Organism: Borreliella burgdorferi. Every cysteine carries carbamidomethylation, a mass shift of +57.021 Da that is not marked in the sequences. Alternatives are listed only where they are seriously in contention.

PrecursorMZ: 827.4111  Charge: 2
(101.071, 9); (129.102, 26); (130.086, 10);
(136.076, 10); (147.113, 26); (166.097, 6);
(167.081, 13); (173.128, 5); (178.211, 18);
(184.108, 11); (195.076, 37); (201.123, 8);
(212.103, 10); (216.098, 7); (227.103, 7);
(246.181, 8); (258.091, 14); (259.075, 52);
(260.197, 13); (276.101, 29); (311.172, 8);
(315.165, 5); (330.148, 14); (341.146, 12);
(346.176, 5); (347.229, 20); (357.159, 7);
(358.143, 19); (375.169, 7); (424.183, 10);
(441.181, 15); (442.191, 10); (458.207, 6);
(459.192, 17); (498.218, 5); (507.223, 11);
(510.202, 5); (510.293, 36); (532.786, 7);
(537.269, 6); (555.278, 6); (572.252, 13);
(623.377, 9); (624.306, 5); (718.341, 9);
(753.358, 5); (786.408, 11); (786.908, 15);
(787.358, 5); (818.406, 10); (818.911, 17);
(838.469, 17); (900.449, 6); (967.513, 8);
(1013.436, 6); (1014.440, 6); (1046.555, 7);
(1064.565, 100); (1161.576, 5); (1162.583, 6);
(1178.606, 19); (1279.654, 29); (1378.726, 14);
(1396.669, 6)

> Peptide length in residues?
14 amino acid residues.

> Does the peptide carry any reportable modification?
Yes, it carries oxidation on M2.

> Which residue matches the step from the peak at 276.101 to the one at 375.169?
The step is 99.068; valine (V) has residue mass 99.068 and matches it.

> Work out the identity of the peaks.
y(1) +K at 147.113 | y(2) +I at 260.197 | y(3) +S at 347.229 | y(4) +Y at 510.293 | y(5) +I at 623.377 | y(7) +NT at 838.469 | y(8) +E at 967.513 | y(9) +P at 1064.565 | y(9)++ at 532.786 | y(10) +N at 1178.606 | y(11) +T at 1279.654 | y(12) +V at 1378.726 | b(2) +QM[+15.9949] at 276.101 | b(3) +V at 375.169 | y(1)-H2O at 129.102 | y(1)-NH3 at 130.086 | y(9)-H2O at 1046.555 | y(10)-NH3 at 1161.576 | b(2)-CH4SO at 212.103 | b(2)-H2O at 258.091 | b(2)-NH3 at 259.075 | b(3)-CH4SO at 311.172 | b(3)-H2O at 357.159 | b(3)-NH3 at 358.143 | b(4)-H2O at 458.207 | b(4)-NH3 at 459.192 | b(5)-H2O at 572.252 | b(9)-H2O at 1013.436 | a(1) at 101.071 | precursor-H2O++ at 818.406 | internal VT-CO at 173.128 | internal VT at 201.123 | internal TN at 216.098 | internal PE at 227.103 | internal VTN at 315.165 | internal NPE at 341.146 | internal TNPE at 442.191 | internal PENTI at 555.278 | internal PENTIY at 718.341 | Y immonium at 136.076 | precursor-H2O++ M+1 at 818.911 | b(9)-H2O M+1 at 1014.440 | y(10)-NH3 M+1 at 1162.583

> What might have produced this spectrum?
{"QM[+15.9949]VTNPENTIYSIK": "99%"}

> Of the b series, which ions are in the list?
b2 and b3.

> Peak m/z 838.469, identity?
What appears at m/z 838.469 is y(7), namely the last 7 residues (NTIYSIK), charge 1+.